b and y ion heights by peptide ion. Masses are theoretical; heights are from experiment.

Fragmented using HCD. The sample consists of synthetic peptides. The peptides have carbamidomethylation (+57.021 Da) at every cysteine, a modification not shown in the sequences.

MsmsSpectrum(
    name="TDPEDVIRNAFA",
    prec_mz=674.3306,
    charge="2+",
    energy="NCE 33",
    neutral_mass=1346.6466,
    mz=[217.082,237.123,308.160,314.135,422.203,443.177,520.754,556.273,558.204,566.293,578.305,657.273,691.389,790.457,905.484,926.458,1034.526,1040.501,1111.538,1131.579,1246.606],
    i=[3240,3669,219,213,99,329,268,638,208,10000,3733,961,4976,3357,8936,288,5171,283,1746,6025,202],
    ion=["b_2","y_2","y_3","b_3","y_4","b_4","b_9++","b_10++","b_5","y_10++","y_5","b_6","y_6","y_7","y_8","b_8","y_9","b_9","b_10","y_10","y_11"]
)

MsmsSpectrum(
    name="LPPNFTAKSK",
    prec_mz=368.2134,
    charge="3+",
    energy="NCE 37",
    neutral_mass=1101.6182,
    mz=[147.113,211.144,217.142,234.145,267.666,362.240,422.240,433.277,446.748,534.325,681.393,795.436,892.489],
    i=[4683,2023,688,10000,218,4397,465,5391,1327,4470,3760,4409,569],
    ion=["y_1","b_2","y_4++","y_2","y_5++","y_3","b_4","y_4","y_8++","y_5","y_6","y_7","y_8"]
)

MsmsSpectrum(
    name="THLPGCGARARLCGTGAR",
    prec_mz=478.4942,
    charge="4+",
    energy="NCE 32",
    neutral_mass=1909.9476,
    mz=[175.119,239.114,303.178,352.198,404.225,415.891,461.247,469.235,481.253,488.242,520.593,558.288,594.823,603.974,621.277,731.859,734.361,780.386],
    i=[247,2585,34,948,34,40,104,33,87,217,10000,6582,37,109,101,101,53,104],
    ion=["y_1","b_2","y_3","b_3","y_4","y_12+++","y_5","y_13+++","y_9++","y_14+++","y_15+++","y_16+++","y_11++","y_17+++","y_6","y_14++","y_7","y_15++"]
)

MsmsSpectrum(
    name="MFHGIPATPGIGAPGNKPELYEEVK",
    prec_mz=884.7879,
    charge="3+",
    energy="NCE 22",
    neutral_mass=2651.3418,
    mz=[147.113,246.181,375.224,416.175,473.197,504.266,586.281,590.303,625.821,701.864,702.858,737.383,754.370,765.894,823.927,855.418,899.473,949.997,985.515,1006.509,1034.042,1090.583,1119.094,1122.576,1139.570,1204.091,1250.635,1253.625,1402.721,1404.709,1530.780],
    i=[249,468,112,1693,1401,148,6919,414,375,1537,322,184,276,358,94,521,1149,303,150,593,10000,410,1594,139,126,237,551,146,748,151,135],
    ion=["y_1","y_2","y_3","b_3","b_4","y_4","b_5","b_12++","b_13++","y_12++","b_15++","y_13++","b_7","y_14++","b_17++","b_8","y_17++","y_18++","y_19++","y_8","y_20++","y_21++","y_22++","b_11","b_22++","b_23++","b_13","b_24++","y_12","b_15","y_14"]
)

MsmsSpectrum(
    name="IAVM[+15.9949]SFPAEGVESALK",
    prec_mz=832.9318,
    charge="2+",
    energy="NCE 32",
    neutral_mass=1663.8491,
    mz=[147.113,185.128,260.197,284.197,331.234,418.266,431.232,500.769,518.264,547.309,574.303,646.377,665.333,691.337,703.398,740.871,832.441,903.478,962.465,1000.531,1019.487,1147.599,1234.631,1381.667,1405.667,1480.735,1551.772],
    i=[308,2686,350,1720,259,1062,730,563,246,975,247,200,221,81,1309,48,743,589,15,10000,78,1293,2081,531,24,70,33],
    ion=["y_1","b_2","y_2","b_3","y_3","y_4","b_4","y_10++","b_5","y_5","y_11++","y_6","b_6","y_13++","y_7","y_14++","y_8","y_9","b_9","y_10","b_10","y_11","y_12","y_13","b_14","y_14","y_15"]
)

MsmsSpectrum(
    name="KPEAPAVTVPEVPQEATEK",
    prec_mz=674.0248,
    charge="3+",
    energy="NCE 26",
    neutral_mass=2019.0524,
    mz=[147.113,226.155,347.200,377.203,397.724,401.701,426.235,447.258,448.240,451.235,495.785,560.306,564.283,577.283,594.325,609.840,613.817,693.393,705.341,794.441,802.394,893.509,901.463,1030.505,1119.604,1127.558,1218.673],
    i=[135,110,79,109,1172,1339,131,359,71,427,94,65,10000,102,775,81,493,1317,271,3628,5879,6348,1324,552,397,8979,370],
    ion=["y_1","b_2","b_7++","y_3","b_8++","y_7++","b_4","b_9++","y_4","y_8++","b_10++","b_11++","y_10++","y_5","b_6","b_12++","y_11++","b_7","y_6","b_8","y_7","b_9","y_8","y_9","b_11","y_10","b_12"]
)

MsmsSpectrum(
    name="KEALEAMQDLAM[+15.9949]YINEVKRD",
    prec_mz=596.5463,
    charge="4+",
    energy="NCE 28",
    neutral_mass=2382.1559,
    mz=[134.045,258.145,286.158,290.146,321.676,329.182,380.701,387.197,395.197,418.241,418.876,437.243,442.266,451.226,456.571,494.913,508.740,517.309,518.775,537.600,565.282,571.309,581.280,592.292,604.959,627.811,642.346,646.352,674.318,684.353,741.867,760.395,773.386,805.896,871.416,873.479,901.445,906.935,1016.472,1036.542],
    i=[1987,337,219,482,424,399,226,519,223,346,878,443,917,430,909,250,1404,259,2000,982,383,2490,901,4370,233,9712,9463,182,142,4119,10000,1168,3267,5488,764,480,332,162,1901,534],
    ion=["y_1","b_2","b_5++","y_2","b_6++","b_3","y_6++","b_7++","y_9+++","y_3","y_10+++","y_7++","b_4","b_8++","y_11+++","y_12+++","b_9++","y_4","y_8++","y_13+++","b_10++","b_5","y_14+++","y_9++","y_15+++","y_10++","b_6","y_5","b_12++","y_11++","y_12++","y_6","b_7","y_13++","y_14++","y_7","b_8","y_15++","b_9","y_8"]
)

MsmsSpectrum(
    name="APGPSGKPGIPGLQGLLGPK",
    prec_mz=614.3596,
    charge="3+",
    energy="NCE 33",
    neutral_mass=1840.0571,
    mz=[147.113,169.097,226.119,244.166,301.187,375.201,410.203,414.271,431.743,480.269,490.300,508.780,527.355,584.377,595.320,712.435,749.394,759.954,808.480,825.519,836.991,862.478,882.541,885.517,979.594,1149.699,1246.752],
    i=[551,1425,651,826,1112,153,128,504,826,138,10000,125,121,1633,547,1763,325,371,1068,717,2612,2150,2056,351,4895,133,1195],
    ion=["y_1","b_2","b_3","y_2","y_3","b_9++","b_5","y_4","b_10++","b_11++","y_10++","b_12++","y_5","y_6","b_7","y_7","b_9","y_16++","y_17++","y_8","y_18++","b_10","y_9","y_19++","y_10","y_12","y_13"]
)

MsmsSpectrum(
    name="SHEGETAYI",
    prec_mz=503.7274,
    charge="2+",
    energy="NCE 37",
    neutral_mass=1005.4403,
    mz=[132.102,225.098,295.165,354.141,411.162,540.205,641.253,712.290,875.353],
    i=[8755,10000,4541,6240,2061,3845,4119,6362,536],
    ion=["y_1","b_2","y_2","b_3","b_4","b_5","b_6","b_7","b_8"]
)

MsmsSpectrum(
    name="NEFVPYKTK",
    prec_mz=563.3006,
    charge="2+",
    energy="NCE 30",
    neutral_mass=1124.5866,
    mz=[147.113,244.093,248.160,318.689,368.224,376.255,391.161,441.758,490.230,506.279,539.319,636.372,735.440,882.508,979.488,1011.551],
    i=[323,4561,461,421,50,570,5352,130,402,293,277,10000,2805,4287,59,152],
    ion=["y_1","b_2","y_2","y_5++","y_6++","y_3","b_3","y_7++","b_4","y_8++","y_4","y_5","y_6","y_7","b_8","y_8"]
)

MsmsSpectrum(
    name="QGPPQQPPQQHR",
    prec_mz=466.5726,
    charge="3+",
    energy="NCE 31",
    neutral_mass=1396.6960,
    mz=[175.119,186.087,283.140,333.178,380.193,381.704,440.236,508.251,558.289,606.815,665.348,762.401,890.459],
    i=[2159,861,750,1975,1405,9424,748,1693,3684,4121,5093,10000,1132],
    ion=["y_1","b_2","b_3","y_5++","b_4","y_6++","y_3","b_5","y_9++","y_10++","y_5","y_6","y_7"]
)

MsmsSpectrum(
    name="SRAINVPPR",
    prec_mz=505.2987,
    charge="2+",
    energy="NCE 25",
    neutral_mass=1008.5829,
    mz=[175.119,244.140,315.178,369.224,641.373,766.457,835.478],
    i=[10000,2542,2269,7573,9248,8022,2397],
    ion=["y_1","b_2","b_3","y_3","b_6","y_7","b_8"]
)

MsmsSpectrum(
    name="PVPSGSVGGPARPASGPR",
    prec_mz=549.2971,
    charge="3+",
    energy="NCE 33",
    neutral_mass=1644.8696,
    mz=[175.119,197.128,244.135,272.172,294.181,370.712,483.267,511.778,561.312,584.315,604.828,633.339,676.855,725.381,774.916],
    i=[101,1045,37,33,147,57,124,640,283,212,304,1543,2900,10000,203],
    ion=["y_1","b_2","y_5++","y_2","b_3","y_7++","y_10++","y_11++","y_12++","y_6","y_13++","y_14++","y_15++","y_16++","y_17++"]
)

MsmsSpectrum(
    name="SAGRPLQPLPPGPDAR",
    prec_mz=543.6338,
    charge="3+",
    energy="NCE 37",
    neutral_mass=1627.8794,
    mz=[159.076,175.119,181.095,246.156,306.659,355.185,355.701,372.199,404.227,458.236,469.252,515.257,582.336,612.310,709.363,710.394,735.912,807.447,919.500,920.531],
    i=[577,789,186,3569,1466,2455,3477,804,1750,326,279,1306,1199,3281,10000,9727,152,228,500,1310],
    ion=["b_2","y_1","y_3++","y_2","y_6++","y_7++","b_7++","b_4","b_8++","y_4","b_5","y_5","b_6","y_6","y_7","b_7","y_14++","b_8","y_9","b_9"]
)